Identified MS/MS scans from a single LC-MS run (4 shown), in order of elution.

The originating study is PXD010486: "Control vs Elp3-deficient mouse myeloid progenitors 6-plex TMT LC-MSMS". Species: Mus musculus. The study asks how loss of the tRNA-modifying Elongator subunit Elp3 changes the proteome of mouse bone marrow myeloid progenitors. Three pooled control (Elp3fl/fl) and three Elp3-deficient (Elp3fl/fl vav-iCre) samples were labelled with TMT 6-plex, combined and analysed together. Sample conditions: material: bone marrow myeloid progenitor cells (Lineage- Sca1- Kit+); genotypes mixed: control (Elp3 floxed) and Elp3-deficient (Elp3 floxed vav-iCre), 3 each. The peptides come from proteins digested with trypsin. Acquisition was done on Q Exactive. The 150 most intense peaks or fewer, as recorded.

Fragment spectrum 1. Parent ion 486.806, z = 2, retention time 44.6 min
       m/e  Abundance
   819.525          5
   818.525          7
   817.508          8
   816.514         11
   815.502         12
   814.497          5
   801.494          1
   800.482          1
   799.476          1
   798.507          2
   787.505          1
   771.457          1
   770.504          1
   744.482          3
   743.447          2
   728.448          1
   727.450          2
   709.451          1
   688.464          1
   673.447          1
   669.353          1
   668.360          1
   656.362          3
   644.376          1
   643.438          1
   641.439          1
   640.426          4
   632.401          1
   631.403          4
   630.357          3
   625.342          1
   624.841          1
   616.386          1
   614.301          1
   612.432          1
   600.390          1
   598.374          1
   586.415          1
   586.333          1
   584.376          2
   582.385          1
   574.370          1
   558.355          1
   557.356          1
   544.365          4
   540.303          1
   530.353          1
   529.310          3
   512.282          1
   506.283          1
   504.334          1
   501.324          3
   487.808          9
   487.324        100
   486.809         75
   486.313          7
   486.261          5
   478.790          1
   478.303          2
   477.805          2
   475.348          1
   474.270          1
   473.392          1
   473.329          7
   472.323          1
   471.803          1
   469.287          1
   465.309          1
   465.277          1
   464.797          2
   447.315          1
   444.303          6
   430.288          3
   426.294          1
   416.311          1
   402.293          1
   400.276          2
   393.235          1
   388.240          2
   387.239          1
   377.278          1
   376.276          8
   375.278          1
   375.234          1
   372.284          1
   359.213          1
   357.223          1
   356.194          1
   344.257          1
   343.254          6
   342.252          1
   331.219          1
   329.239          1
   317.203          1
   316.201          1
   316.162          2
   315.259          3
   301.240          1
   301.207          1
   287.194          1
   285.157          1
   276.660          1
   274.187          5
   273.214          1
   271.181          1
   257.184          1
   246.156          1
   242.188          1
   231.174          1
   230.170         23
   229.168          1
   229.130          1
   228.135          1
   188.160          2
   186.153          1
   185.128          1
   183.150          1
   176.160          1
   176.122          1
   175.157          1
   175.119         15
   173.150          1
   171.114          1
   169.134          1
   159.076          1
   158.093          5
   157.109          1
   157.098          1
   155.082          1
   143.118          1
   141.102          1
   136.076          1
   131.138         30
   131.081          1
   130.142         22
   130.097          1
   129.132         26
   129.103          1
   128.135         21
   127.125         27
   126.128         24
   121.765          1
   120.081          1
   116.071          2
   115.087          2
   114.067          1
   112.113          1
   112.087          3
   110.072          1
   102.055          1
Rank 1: [+229.1629]-LTPVSAR
Assignment confidence: 85%
Modified residues: a TMT 6/10/11-plex tag on the N-terminus
Molecular formula: C40[13C]4H78N11[15N]O12
Bonds covered: 5 of 6
Marked peaks: Imm-R-NH3 (112.087), reporter (126.128), reporter (127.125), reporter (128.135), reporter (129.132), reporter (130.142), reporter (131.138), y1-H2O (157.109), y1-NH3 (158.093), y1 (175.119), y1 isotope (176.122), y2-NH3 (229.130), whole tag (230.170), whole tag isotope (231.174), y2 (246.156), a1 (315.259), y3-NH3 (316.162), b1 (343.254), b1 isotope (344.257), a2 (416.311), b2-H2O (426.294), b2 (444.303), p-H2O++ (477.805), p-H2O++ isotope (478.303), p++ (486.809), y5-NH3 (512.282), y5 (529.310), a4 (612.432), y6 (630.357), b4 (640.426), b5-H2O (709.451), b5 (727.450), b5 isotope (728.448)

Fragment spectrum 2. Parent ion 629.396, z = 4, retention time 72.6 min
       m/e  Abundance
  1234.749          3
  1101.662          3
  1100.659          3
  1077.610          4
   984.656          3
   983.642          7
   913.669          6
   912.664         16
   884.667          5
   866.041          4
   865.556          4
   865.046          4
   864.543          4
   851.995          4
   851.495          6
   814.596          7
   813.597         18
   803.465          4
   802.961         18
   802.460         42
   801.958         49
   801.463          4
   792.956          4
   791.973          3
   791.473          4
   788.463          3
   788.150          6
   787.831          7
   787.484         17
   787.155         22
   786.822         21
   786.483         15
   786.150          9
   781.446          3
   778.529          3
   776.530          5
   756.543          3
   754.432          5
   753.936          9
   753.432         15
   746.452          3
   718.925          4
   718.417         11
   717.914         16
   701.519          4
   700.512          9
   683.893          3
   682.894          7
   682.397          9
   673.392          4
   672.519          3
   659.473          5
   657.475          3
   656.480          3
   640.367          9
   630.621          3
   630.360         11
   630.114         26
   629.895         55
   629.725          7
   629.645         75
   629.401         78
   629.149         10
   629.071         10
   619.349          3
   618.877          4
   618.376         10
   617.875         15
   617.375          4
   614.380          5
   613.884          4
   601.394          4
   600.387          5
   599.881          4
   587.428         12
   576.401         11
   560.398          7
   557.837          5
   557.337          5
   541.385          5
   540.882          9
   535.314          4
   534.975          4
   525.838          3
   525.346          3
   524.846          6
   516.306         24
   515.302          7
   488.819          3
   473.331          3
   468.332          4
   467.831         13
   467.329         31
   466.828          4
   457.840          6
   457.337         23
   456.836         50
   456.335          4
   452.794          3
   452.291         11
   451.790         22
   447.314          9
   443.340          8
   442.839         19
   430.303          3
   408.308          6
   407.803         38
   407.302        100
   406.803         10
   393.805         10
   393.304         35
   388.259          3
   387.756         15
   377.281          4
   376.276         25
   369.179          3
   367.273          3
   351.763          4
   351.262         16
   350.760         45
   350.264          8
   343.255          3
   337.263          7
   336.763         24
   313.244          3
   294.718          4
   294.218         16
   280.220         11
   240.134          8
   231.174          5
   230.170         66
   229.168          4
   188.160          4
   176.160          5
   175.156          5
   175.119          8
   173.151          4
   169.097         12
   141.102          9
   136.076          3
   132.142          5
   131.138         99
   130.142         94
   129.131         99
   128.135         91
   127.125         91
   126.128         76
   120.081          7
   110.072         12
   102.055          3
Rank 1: [+229.1629]-K[+229.1629]LLVPAAEGEDSLK[+229.1629]K[+229.1629]
Assignment confidence: 99%
Modified residues: a TMT 6/10/11-plex tag on the N-terminus, a TMT 6/10/11-plex tag on K1, a TMT 6/10/11-plex tag on K14 and a TMT 6/10/11-plex tag on K15
Molecular formula: C103[13C]16H204N22[15N]4O31
Bonds covered: 12 of 14
Marked peaks: Imm-E (102.055), reporter (126.128), reporter (127.125), reporter (128.135), reporter (129.131), reporter (130.142), reporter (131.138), reporter isotope (132.142), internal-PA-CO (141.102), internal-PA (169.097), whole tag (230.170), whole tag isotope (231.174), internal-PAA (240.134), b1++ (294.218), b1++ isotope (294.718), b2++ (350.760), b2++ isotope (351.262), b2++ 2nd isotope (351.763), y2++ (367.273), internal-PAAE (369.179), y1 (376.276), y1 isotope (377.281), b3++ (407.302), b3++ isotope (407.803), b3++ 2nd isotope (408.308), b4++ (456.836), b4++ isotope (457.337), b4++ 2nd isotope (457.840), y4++ (467.329), y4++ isotope (467.831), y4++ 2nd isotope (468.332), y5++ (524.846), y5++ isotope (525.346), y11+++ (534.975), y11+++ isotope (535.314), b6++ (540.882), b6++ isotope (541.385), b7++ (576.401), b1 (587.428), y7++ (617.875), y7++ isotope (618.376), y7++ 2nd isotope (618.877), p++++ (629.401), a2 (672.519), y8-H2O++ (673.392), y8++ (682.397), y8++ isotope (682.894), b2 (700.512), b2 isotope (701.519), y9++ (717.914), y9++ isotope (718.417), y9++ 2nd isotope (718.925), y10++ (753.432), y10++ isotope (753.936), y10++ 2nd isotope (754.432), b11++ (791.473), b11++ isotope (791.973), y11-H2O++ (792.956), y11++ (801.958), y11++ isotope (802.460), y11++ 2nd isotope (802.961), y11++ 3rd isotope (803.465), b3 (813.597), b3 isotope (814.596), y12++ (851.495), y12++ isotope (851.995), a4 (884.667), b4 (912.664), b4 isotope (913.669), y7 (1234.749)

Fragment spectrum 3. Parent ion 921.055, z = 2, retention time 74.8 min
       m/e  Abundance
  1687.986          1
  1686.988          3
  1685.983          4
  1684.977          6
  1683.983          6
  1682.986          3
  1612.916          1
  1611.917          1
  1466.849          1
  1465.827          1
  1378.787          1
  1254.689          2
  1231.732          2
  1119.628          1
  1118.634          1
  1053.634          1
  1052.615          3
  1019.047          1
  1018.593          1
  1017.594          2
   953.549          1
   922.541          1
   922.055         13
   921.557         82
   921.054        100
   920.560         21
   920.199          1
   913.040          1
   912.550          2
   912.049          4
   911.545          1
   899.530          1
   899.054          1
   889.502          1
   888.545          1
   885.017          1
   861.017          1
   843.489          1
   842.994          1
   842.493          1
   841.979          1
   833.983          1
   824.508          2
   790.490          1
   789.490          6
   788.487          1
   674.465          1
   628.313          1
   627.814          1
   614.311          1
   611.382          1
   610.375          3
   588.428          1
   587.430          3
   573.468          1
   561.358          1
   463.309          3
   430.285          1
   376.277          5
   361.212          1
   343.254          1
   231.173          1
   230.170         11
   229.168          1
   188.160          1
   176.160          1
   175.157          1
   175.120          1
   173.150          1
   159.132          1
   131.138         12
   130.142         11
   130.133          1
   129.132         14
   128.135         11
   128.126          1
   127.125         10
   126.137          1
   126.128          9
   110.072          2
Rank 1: [+229.1629]-K[+229.1629]SDVETIFSK[+229.1629]
Assignment confidence: 99%
Modified residues: a TMT 6/10/11-plex tag on the N-terminus, a TMT 6/10/11-plex tag on K1 and a TMT 6/10/11-plex tag on K10
Molecular formula: C75[13C]12H144N15[15N]3O24
Bonds covered: 9 of 9
Marked peaks: reporter (126.128), reporter (126.137), reporter (127.125), reporter (128.126), reporter (128.135), reporter (129.132), reporter (130.133), reporter (130.142), reporter (131.138), whole tag (230.170), whole tag isotope (231.173), y1 (376.277), y2 (463.309), b1 (587.430), b1 isotope (588.428), y3 (610.375), y3 isotope (611.382), b2 (674.465), b3 (789.490), b3 isotope (790.490), y5 (824.508), b4 (888.545), p-H2O++ (912.049), p-H2O++ isotope (912.550), p++ (921.054), p++ isotope (921.557), p++ 2nd isotope (922.055), y6 (953.549), b5 (1017.594), b5 isotope (1018.593), y7 (1052.615), b6 (1118.634), b6 isotope (1119.628), b7 (1231.732), y9 (1254.689), b8 (1378.787), b9 (1465.827)

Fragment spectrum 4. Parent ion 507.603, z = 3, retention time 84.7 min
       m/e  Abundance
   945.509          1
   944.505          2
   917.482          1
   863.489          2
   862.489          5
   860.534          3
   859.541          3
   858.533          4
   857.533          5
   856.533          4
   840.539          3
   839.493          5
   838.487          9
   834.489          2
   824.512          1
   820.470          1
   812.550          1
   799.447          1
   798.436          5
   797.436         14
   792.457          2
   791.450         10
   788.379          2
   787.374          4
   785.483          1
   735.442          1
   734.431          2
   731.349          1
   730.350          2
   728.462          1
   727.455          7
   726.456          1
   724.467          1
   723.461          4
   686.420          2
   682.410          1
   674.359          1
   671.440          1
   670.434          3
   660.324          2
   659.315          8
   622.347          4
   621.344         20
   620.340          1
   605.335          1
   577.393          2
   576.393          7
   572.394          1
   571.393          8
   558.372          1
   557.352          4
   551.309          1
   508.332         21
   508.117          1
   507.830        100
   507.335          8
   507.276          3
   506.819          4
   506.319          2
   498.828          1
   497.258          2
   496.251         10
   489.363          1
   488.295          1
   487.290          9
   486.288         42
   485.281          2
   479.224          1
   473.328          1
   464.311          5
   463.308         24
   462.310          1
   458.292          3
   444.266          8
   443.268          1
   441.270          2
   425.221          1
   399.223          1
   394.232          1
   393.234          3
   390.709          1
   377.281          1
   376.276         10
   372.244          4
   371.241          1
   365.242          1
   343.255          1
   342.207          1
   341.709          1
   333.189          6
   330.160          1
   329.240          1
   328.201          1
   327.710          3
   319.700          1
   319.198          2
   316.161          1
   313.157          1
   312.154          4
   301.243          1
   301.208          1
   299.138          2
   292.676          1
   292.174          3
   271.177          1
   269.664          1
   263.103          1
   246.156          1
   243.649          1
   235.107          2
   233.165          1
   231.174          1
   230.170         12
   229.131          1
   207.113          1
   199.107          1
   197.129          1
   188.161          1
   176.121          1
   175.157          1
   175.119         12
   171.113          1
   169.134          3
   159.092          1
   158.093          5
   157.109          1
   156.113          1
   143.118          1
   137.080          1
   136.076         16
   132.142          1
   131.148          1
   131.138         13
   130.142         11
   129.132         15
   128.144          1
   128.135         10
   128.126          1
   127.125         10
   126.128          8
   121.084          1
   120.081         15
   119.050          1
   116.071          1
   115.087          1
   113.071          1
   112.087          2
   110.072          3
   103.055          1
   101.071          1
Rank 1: [+229.1629]-YLDLGAYYSAR
Assignment confidence: 99%
Modified residues: a TMT 6/10/11-plex tag on the N-terminus
Molecular formula: C68[13C]4H106N15[15N]O20
Bonds covered: 9 of 10
Marked peaks: Imm-R-NH3 (112.087), reporter (126.128), reporter (127.125), reporter (128.126), reporter (128.135), reporter (129.132), reporter (130.142), reporter (131.138), reporter (131.148), reporter isotope (132.142), Imm-Y (136.076), Imm-Y isotope (137.080), y1-H2O (157.109), y1-NH3 (158.093), y1 (175.119), y1 isotope (176.121), y2-NH3 (229.131), whole tag (230.170), whole tag isotope (231.174), y2 (246.156), y3-NH3 (316.161), y5++ (330.160), y3 (333.189), a1 (365.242), b1 (393.234), internal-LDLG (399.223), y4-NH3 (479.224), y4 (496.251), y4 isotope (497.258), b3 (621.344), b3 isotope (622.347), y5 (659.315), y5 isotope (660.324), y6 (730.350), y6 isotope (731.349), b4 (734.431), y7 (787.374), y7 isotope (788.379), b5 (791.450), b5 isotope (792.457), a6 (834.489), b6 (862.489), b6 isotope (863.489)
Likely also present: [+229.1629]-AANPVDFLSK[+229.1629] (3+), giving b2 (372.244), y1 (376.276), y2 (463.308), b3 (486.288), y3 (576.393), b5 (682.410), y4 (723.461), b6 (797.436), y5 (838.487), b7 (944.505)